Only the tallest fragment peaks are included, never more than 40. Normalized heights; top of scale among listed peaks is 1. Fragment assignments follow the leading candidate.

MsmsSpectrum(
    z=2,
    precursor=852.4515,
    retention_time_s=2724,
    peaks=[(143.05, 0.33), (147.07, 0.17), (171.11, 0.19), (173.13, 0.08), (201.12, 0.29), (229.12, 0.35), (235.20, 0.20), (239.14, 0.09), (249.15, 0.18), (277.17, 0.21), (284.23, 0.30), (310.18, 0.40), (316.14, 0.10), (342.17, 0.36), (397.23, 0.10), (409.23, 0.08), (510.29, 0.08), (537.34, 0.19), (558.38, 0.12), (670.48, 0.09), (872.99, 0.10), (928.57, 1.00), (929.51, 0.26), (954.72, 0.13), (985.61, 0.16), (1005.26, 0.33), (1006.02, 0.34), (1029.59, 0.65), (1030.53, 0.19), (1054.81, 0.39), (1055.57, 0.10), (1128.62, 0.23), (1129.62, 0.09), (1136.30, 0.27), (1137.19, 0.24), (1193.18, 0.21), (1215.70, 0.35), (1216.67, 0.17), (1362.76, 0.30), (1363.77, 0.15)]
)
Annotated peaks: 928.57 [y8]; 1029.59 [y9]; 1128.62 [y10]; 1215.70 [y11]; 1362.76 [y12]; 229.12 [b2]; 342.17 [b3]; 558.38 [b5-18]; 201.12 [a2]; 929.51 [y8 M+1]; 1030.53 [y9 M+1]; 1129.62 [y10 M+1]; 1216.67 [y11 M+1]; 1363.77 [y12 M+1]
Rank 1: N(deam)LIFSVTPTGQELQR 0.95
PTMs: deamidation on N1 | Elemental formula: C75H122N20O25 | Calculated mass: 1702.8890 Da | Share of listed intensity explained: 47% | Cleavages seen: 6 of 14 | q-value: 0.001 | Protein: Extracellular solute-binding protein family 5 (Ccel_1768, B8I2X6) | Location: 278-292 | Organism: Ruminiclostridium cellulolyticum | Neutral mass: 1702.888 Da | Stretches of unproven order: N1-L2, P8-R15

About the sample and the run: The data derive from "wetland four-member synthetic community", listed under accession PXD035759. The sample: organism: Ruminiclostridium cellulolyticum + Desulfovibrio vulgaris + Methanospirillum hungatei + Methanosaeta concilii; strain: H10 + Hildenborough + JF-1 + GP6; material: cells (quad-culture cell pellet); medium: modified VM medium with 10 g/L cellulose. For digestion, trypsin was used. Tandem mass spectra were obtained on LTQ Orbitrap Elite by means of HCD fragmentation. Low-resolution MS/MS; allow 0.5 m/z on fragment masses.